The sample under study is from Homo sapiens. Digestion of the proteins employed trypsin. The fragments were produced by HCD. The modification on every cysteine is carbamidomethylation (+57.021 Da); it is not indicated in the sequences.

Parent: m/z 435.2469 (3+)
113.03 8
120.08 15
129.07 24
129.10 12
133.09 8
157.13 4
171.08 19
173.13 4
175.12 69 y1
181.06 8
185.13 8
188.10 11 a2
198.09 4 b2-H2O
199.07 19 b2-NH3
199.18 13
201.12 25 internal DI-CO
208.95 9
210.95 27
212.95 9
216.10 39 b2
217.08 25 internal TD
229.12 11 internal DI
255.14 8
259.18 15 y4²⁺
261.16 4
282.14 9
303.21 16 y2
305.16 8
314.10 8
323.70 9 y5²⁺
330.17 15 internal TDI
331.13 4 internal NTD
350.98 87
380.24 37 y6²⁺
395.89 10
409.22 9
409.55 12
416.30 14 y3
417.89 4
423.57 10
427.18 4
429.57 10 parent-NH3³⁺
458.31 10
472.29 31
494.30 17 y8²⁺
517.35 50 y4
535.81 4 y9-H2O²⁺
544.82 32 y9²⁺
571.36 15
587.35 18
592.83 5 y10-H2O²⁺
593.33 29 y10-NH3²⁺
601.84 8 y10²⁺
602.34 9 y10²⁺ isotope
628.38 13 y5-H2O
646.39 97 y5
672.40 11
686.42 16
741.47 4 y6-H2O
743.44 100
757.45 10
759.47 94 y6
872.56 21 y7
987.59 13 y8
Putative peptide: TNTDILETLKR
How sure: confident, 99%
Formula: C55H98N16O20
Theoretical neutral mass: 1302.7143 Da
Error: +3.5 ppm
Matched intensity: 56%
Cleavages seen: 10 of 10
Protein: Myocyte-specific enhancer factor 2B (MEF2B, Q02080)
Protein positions: 80-90
Protein's organism: Homo sapiens
Order not fixed by the main ion series: none